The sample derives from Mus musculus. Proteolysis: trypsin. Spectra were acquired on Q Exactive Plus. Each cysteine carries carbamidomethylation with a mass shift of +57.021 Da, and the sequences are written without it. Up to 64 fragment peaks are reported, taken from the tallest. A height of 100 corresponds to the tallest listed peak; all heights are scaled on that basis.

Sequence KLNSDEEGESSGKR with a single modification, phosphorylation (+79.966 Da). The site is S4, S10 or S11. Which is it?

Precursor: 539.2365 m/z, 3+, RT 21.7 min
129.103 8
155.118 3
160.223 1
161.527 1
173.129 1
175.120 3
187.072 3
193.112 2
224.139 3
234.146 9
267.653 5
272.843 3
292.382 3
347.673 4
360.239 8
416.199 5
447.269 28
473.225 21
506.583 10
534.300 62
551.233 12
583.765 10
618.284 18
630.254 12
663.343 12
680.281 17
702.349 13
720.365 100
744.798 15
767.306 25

With the modification on S4 there is a fit to y5 at 534.300, y7 at 720.365 and b6 at 767.306; with it on S10 there is not. The ions y4 at 447.269, y5 at 534.300 and y7 at 720.365 fit S4 and not S11. Site: S4. Peptide: KLNS[Phospho]DEEGESSGKR.

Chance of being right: 0.99
Marked peaks: 175.120 (y1), 187.072 (internal-EG), 224.139 (y4^2+), 267.653 (y5^2+), 360.239 (y3), 416.199 (y8-H2O^2+), 447.269 (y4), 506.583 (parent-H3PO4^3+), 534.300 (y5), 663.343 (y6), 702.349 (y7-H2O), 720.365 (y7), 767.306 (b6)